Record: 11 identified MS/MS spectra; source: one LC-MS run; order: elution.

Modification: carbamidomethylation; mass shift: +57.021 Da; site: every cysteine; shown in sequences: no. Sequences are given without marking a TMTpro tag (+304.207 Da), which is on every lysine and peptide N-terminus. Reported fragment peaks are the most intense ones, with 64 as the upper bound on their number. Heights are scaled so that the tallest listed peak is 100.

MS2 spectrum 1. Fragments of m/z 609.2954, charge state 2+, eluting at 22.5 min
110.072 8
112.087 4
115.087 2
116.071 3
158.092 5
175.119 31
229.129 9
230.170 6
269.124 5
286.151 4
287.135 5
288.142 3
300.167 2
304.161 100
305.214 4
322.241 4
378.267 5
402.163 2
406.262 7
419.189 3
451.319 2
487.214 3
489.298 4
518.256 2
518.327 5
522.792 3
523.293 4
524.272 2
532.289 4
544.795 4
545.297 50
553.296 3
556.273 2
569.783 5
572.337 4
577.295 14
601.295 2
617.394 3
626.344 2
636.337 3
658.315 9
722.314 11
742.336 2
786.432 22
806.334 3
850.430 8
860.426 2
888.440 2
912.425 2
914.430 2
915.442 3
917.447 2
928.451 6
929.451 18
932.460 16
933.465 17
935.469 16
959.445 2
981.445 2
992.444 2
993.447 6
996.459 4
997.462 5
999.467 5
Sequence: TM[Oxidation]M[Oxidation]VDER
Estimated confidence: very strong
Monoisotopic mass: 1216.5753 Da
Precursor error: +0.8 ppm
Organism: Homo sapiens
Observed mass: 1216.576 Da
Order not fixed by the main ion series: none
Annotation: R-NH3 immonium at 112.087, y1-NH3 at 158.092, y1 at 175.119, y2-H2O at 286.151, y2-NH3 at 287.135, y2 at 304.161, whole tag at 305.214, a1 at 378.267, y3-NH3 at 402.163, b1 at 406.262, y3 at 419.189, b2-CH4SO at 489.298, y4 at 518.256, b2 at 553.296, precursor-CH4SO(2+) at 577.295, y5-CH4SO at 601.295, b3-CH4SO at 636.337, b5-CH4SO at 850.430, b5 at 914.430, b5+i at 915.442

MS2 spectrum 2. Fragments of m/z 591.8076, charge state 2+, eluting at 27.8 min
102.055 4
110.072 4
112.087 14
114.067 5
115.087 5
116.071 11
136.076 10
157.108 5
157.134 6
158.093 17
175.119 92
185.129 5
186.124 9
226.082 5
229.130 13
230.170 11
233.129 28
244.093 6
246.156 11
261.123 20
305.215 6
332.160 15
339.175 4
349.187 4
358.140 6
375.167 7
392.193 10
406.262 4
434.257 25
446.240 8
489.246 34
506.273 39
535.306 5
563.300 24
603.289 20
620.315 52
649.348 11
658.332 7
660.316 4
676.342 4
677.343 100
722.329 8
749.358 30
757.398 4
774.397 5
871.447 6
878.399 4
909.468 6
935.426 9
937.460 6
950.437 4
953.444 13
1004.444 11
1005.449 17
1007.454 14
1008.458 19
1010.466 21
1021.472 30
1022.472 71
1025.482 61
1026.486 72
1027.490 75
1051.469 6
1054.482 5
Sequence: EENPYAR
Estimated confidence: very strong
Monoisotopic mass: 1181.6001 Da
Precursor error: +0.4 ppm
Organism: Homo sapiens
Observed mass: 1181.601 Da
Order not fixed by the main ion series: none
Annotation: E immonium at 102.055, R-NH3 immonium at 112.087, Y immonium at 136.076, y1-H2O at 157.108, y1-NH3 at 158.093, y1 at 175.119, EN-H2O internal at 226.082, y2-NH3 at 229.130, PY-CO internal at 233.129, EN internal at 244.093, y2 at 246.156, PY internal at 261.123, whole tag at 305.215, PYA internal at 332.160, NPY internal at 375.167, y3-NH3 at 392.193, a1 at 406.262, b1 at 434.257, y4-NH3 at 489.246, y4 at 506.273, a2 at 535.306, b2 at 563.300, y5-NH3 at 603.289, y5 at 620.315, a3 at 649.348, b3-NH3 at 660.316, b3 at 677.343, y6 at 749.358, b4 at 774.397, a5 at 909.468, b5 at 937.460

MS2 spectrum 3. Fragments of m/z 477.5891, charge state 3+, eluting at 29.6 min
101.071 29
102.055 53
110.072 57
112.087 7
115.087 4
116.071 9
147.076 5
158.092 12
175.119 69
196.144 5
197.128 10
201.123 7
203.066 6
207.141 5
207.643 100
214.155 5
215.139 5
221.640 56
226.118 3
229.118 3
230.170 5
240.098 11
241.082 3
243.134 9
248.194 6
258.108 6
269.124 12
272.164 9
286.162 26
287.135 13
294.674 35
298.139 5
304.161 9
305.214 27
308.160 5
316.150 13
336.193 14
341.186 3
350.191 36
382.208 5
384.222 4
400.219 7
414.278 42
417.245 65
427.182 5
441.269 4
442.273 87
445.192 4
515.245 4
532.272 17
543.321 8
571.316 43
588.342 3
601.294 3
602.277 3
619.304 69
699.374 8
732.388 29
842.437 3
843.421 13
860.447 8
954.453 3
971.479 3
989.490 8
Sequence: HEQISDLER
Estimated confidence: very strong
Monoisotopic mass: 1429.7486 Da
Precursor error: -2.2 ppm
Organism: Homo sapiens
Observed mass: 1429.745 Da
Order not fixed by the main ion series: none
Annotation: Q immonium at 101.071, E immonium at 102.055, H immonium at 110.072, R-NH3 immonium at 112.087, y1-NH3 at 158.092, y1 at 175.119, IS internal at 201.123, SD internal at 203.066, LE-CO internal at 215.139, b1(2+) at 221.640, DL internal at 229.118, EQ-H2O internal at 240.098, LE internal at 243.134, EQ internal at 258.108, b2(2+) at 286.162, y2-NH3 at 287.135, ISD-H2O internal at 298.139, y2 at 304.161, whole tag at 305.214, ISD internal at 316.150, b3-H2O(2+) at 341.186, b3(2+) at 350.191, y3-NH3 at 400.219, a1 at 414.278, y3 at 417.245, b1 at 442.273, SDLE internal at 445.192, y4-NH3 at 515.245, y4 at 532.272, a2 at 543.321, b2 at 571.316, y5-H2O at 601.294, y5-NH3 at 602.277, y5 at 619.304, b3 at 699.374, y6 at 732.388, y7-H2O at 842.437, y7-NH3 at 843.421, y7 at 860.447, y8-H2O at 971.479, y8 at 989.490

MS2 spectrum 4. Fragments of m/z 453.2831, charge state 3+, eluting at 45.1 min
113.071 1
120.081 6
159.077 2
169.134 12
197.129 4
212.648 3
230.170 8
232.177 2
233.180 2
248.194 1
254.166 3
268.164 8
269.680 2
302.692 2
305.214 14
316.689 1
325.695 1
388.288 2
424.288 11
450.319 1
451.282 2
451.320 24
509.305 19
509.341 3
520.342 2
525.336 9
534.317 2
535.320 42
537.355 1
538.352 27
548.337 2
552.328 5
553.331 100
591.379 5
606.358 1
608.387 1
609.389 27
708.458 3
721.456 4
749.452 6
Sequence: FTPVASK
Estimated confidence: very strong
Monoisotopic mass: 1356.8262 Da
Precursor error: +0.9 ppm
Organism: Homo sapiens
Observed mass: 1356.827 Da
Order not fixed by the main ion series: F1-T2
Annotation: F immonium at 120.081, AS internal at 159.077, PV-CO internal at 169.134, PV internal at 197.129, PVA internal at 268.164, y2(2+) at 269.680, whole tag at 305.214, a1 at 424.288, y1 at 451.320, y2-H2O at 520.342, a2 at 525.336, b2-H2O at 535.320, y2 at 538.352, b2 at 553.331, y3-H2O at 591.379, y3 at 609.389, y4 at 708.458, a4 at 721.456, b4 at 749.452

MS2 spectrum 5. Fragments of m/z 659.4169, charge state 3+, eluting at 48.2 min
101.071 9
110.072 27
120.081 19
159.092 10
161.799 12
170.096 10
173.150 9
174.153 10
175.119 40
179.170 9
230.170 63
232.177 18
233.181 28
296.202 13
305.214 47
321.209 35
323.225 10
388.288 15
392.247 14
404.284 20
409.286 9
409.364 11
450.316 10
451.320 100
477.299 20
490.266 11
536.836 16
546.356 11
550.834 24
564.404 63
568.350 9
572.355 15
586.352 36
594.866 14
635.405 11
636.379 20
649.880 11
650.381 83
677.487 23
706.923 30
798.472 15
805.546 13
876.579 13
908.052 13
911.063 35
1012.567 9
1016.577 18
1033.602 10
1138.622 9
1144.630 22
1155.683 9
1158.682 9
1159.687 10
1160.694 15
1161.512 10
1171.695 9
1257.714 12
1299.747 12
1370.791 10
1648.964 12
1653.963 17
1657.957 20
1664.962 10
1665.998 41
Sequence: SKEFAQIIK
Estimated confidence: very strong
Monoisotopic mass: 1975.2288 Da
Precursor error: +0.0 ppm
Organism: Homo sapiens
Observed mass: 1975.229 Da
Order not fixed by the main ion series: K2-E3
Annotation: Q immonium at 101.071, F immonium at 120.081, whole tag at 305.214, b1 at 392.247, y1 at 451.320, b3(2+) at 477.299, b4(2+) at 550.834, y2 at 564.404, b5(2+) at 586.352, b6(2+) at 650.381, y3 at 677.487, b7(2+) at 706.923, y4 at 805.546, y5 at 876.579, b5 at 1171.695, b6 at 1299.747

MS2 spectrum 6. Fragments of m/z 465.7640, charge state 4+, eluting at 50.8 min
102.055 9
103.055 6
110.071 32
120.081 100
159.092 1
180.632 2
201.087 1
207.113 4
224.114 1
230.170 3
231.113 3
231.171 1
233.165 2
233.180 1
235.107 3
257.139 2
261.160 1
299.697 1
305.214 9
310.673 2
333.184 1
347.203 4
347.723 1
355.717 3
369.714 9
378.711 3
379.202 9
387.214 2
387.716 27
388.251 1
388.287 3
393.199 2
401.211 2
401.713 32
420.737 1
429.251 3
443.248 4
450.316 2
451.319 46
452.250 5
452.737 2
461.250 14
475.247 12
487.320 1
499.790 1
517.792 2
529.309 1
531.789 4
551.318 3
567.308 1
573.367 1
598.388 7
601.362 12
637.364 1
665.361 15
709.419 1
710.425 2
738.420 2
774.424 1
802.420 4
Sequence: M[Oxidation]VNHFIAEFK
Estimated confidence: very strong
Monoisotopic mass: 1859.0261 Da
Precursor error: +0.4 ppm
Organism: Homo sapiens
Observed mass: 1859.027 Da
Order not fixed by the main ion series: none
Annotation: E immonium at 102.055, H immonium at 110.071, F immonium at 120.081, AE internal at 201.087, FI-CO internal at 233.165, FI internal at 261.160, y2(2+) at 299.697, whole tag at 305.214, b4-NH3(2+) at 393.199, b4(2+) at 401.713, y1 at 451.319, b1 at 452.250, b5(2+) at 475.247, b2-CH4SO at 487.320, b6(2+) at 531.789, b2 at 551.318, b7(2+) at 567.308, y2 at 598.388, b3-CH4SO at 601.362, a3 at 637.364, b3 at 665.361, y3-H2O at 709.419, b4-CH4SO at 738.420, a4 at 774.424, b4 at 802.420

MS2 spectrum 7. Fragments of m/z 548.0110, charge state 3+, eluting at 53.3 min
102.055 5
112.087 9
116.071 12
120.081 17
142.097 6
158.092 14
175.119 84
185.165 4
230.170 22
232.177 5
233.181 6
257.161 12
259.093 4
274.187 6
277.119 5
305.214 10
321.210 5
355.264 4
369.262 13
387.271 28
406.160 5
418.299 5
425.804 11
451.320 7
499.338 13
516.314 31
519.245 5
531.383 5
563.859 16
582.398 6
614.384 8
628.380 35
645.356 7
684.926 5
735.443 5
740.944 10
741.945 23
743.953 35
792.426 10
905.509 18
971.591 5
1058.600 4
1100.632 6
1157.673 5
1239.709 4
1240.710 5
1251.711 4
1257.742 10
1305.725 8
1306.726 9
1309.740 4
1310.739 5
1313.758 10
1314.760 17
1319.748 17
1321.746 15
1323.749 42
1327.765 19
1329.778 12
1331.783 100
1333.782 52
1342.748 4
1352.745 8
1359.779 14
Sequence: KLFEELVR
Estimated confidence: very strong
Monoisotopic mass: 1641.0111 Da
Precursor error: +0.1 ppm
Organism: Homo sapiens
Observed mass: 1641.011 Da
Order not fixed by the main ion series: none
Annotation: E immonium at 102.055, R-NH3 immonium at 112.087, F immonium at 120.081, y1-NH3 at 158.092, y1 at 175.119, y2-NH3 at 257.161, y2 at 274.187, whole tag at 305.214, b1(2+) at 369.262, y3 at 387.271, FEE internal at 406.160, b2(2+) at 425.804, b3(2+) at 499.338, y4 at 516.314, LFEE internal at 519.245, b4(2+) at 563.859, b5(2+) at 628.380, y5 at 645.356, b6(2+) at 684.926, y6 at 792.426, y7 at 905.509

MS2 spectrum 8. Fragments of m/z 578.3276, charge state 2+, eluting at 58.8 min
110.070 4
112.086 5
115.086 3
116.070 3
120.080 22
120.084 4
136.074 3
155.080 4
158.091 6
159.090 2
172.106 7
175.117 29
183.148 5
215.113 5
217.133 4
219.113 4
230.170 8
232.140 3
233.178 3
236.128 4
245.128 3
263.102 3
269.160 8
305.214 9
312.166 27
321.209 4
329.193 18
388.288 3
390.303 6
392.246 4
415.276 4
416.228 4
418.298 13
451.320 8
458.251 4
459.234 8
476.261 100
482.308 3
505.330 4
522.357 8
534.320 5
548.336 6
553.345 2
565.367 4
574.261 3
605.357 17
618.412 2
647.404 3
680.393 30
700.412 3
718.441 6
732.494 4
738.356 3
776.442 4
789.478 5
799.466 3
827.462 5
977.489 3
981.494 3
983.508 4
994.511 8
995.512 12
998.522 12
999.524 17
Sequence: LFDFPGR
Estimated confidence: very strong
Monoisotopic mass: 1154.6409 Da
Precursor error: -0.2 ppm
Organism: Homo sapiens
Observed mass: 1154.641 Da
Order not fixed by the main ion series: none
Annotation: R-NH3 immonium at 112.086, F immonium at 120.080, PG internal at 155.080, y1-NH3 at 158.091, y1 at 175.117, y2-NH3 at 215.113, FP-CO internal at 217.133, y2 at 232.140, FP internal at 245.128, FD internal at 263.102, whole tag at 305.214, y3-NH3 at 312.166, y3 at 329.193, a1 at 390.303, b1 at 418.298, y4-H2O at 458.251, y4-NH3 at 459.234, y4 at 476.261, b2 at 565.367, y5-NH3 at 574.261, b3 at 680.393, y6 at 738.356, a4 at 799.466, b4 at 827.462
Looks chimeric with: SAAAIALPPIAK, charge 3, m/z 577.71; its peaks: y1 at 451.320, y2 at 522.357, b3 at 534.320, b4 at 605.357, b5 at 718.441, y4 at 732.494, b6 at 789.478

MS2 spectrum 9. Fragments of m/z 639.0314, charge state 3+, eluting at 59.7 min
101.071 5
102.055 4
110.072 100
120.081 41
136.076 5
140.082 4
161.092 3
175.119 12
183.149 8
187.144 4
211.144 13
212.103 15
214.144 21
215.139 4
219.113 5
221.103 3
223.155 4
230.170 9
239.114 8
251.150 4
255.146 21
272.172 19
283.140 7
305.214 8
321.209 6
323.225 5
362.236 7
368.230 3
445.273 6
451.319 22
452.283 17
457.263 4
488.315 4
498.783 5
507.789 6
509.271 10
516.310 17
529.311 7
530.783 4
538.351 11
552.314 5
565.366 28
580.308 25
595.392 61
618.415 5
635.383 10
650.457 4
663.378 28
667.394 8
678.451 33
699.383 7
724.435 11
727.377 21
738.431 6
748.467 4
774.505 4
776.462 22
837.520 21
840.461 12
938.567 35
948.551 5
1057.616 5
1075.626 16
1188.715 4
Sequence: GM[Oxidation]AFLHTLEPLIPR
Estimated confidence: very strong
Monoisotopic mass: 1914.0722 Da
Precursor error: +0.1 ppm
Organism: Homo sapiens
Observed mass: 1914.072 Da
Order not fixed by the main ion series: P10-I12
Annotation: E immonium at 102.055, H immonium at 110.072, F immonium at 120.081, y1 at 175.119, PL-CO internal at 183.149, TL-CO internal at 187.144, PL internal at 211.144, TL internal at 215.139, AF internal at 219.113, HT-H2O internal at 221.103, LH-CO internal at 223.155, HT internal at 239.114, LH internal at 251.150, y2-NH3 at 255.146, y2 at 272.172, whole tag at 305.214, b1 at 362.236, y3-NH3 at 368.230, b2-CH4SO at 445.273, b2 at 509.271, b3-CH4SO at 516.310, y9-H2O(2+) at 529.311, b7-H2O(2+) at 530.783, a3 at 552.314, b3 at 580.308, y5 at 595.392, b4-CH4SO at 663.378, a4 at 699.383, y6 at 724.435, b4 at 727.377, b5-CH4SO at 776.462, y7 at 837.520, b5 at 840.461, y8 at 938.567, y9-H2O at 1057.616, y9 at 1075.626, y10 at 1188.715

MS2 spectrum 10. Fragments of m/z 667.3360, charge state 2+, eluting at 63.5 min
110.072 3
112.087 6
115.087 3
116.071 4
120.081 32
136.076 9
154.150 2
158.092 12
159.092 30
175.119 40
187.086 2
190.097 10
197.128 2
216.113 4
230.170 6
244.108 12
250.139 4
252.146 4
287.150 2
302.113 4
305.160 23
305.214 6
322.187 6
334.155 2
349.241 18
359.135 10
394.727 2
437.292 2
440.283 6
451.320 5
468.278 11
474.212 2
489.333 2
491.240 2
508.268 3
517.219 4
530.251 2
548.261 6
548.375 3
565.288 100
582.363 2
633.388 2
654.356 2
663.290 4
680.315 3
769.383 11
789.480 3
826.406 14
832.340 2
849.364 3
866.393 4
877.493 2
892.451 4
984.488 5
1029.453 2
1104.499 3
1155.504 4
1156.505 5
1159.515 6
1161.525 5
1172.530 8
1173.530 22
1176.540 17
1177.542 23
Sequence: YWDGWFR
Estimated confidence: very strong
Monoisotopic mass: 1332.6576 Da
Precursor error: -0.1 ppm
Organism: Homo sapiens
Observed mass: 1332.657 Da
Order not fixed by the main ion series: none
Annotation: R-NH3 immonium at 112.087, F immonium at 120.081, Y immonium at 136.076, y1-NH3 at 158.092, W immonium at 159.092, y1 at 175.119, GW-CO internal at 216.113, GW internal at 244.108, WD internal at 302.113, y2-NH3 at 305.160, whole tag at 305.214, y2 at 322.187, WF internal at 334.155, WDG internal at 359.135, a1 at 440.283, b1 at 468.278, y3-NH3 at 491.240, y3 at 508.268, y4-NH3 at 548.261, y4 at 565.288, b2 at 654.356, y5-NH3 at 663.290, y5 at 680.315, b3 at 769.383, b4 at 826.406, y6-NH3 at 849.364, y6 at 866.393

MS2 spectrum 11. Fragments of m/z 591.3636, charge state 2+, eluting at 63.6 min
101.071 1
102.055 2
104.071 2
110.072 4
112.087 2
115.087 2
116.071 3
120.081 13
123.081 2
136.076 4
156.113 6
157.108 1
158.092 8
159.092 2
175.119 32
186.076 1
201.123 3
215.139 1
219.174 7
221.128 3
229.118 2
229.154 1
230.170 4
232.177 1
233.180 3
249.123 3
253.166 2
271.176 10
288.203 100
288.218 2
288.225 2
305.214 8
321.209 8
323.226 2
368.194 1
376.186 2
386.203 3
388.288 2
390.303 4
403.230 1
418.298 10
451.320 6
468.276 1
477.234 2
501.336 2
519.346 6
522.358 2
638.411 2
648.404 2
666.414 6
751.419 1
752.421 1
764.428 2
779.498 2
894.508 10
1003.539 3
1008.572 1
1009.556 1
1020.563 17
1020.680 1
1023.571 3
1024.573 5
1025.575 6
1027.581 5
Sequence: LTFLDLR
Estimated confidence: very strong
Monoisotopic mass: 1180.7140 Da
Precursor error: -1.2 ppm
Organism: Homo sapiens
Observed mass: 1180.713 Da
Order not fixed by the main ion series: none
Annotation: R-NH3 immonium at 112.087, F immonium at 120.081, y1-H2O at 157.108, y1-NH3 at 158.092, y1 at 175.119, LD-CO internal at 201.123, TF-CO internal at 221.128, LD internal at 229.118, TF internal at 249.123, y2-NH3 at 271.176, y2 at 288.203, whole tag at 305.214, FLD internal at 376.186, y3-NH3 at 386.203, a1 at 390.303, y3 at 403.230, b1 at 418.298, TFLD internal at 477.234, b2-H2O at 501.336, b2 at 519.346, b3-H2O at 648.404, b3 at 666.414, y6 at 764.428, b4 at 779.498

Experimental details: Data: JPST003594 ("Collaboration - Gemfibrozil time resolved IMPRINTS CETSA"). Species sampled: Homo sapiens. PC3 cells treated with gemfibrozil or DMSO, heat-challenged at several temperatures, soluble proteins digested, TMT16 labelled and pooled per temperature, fractionated offline, analysed on a Q Exactive. Conditions of this sample: strain: PC3; fraction: 18. Proteolysis: trypsin. Tandem mass spectra were obtained on Q Exactive by means of HCD fragmentation.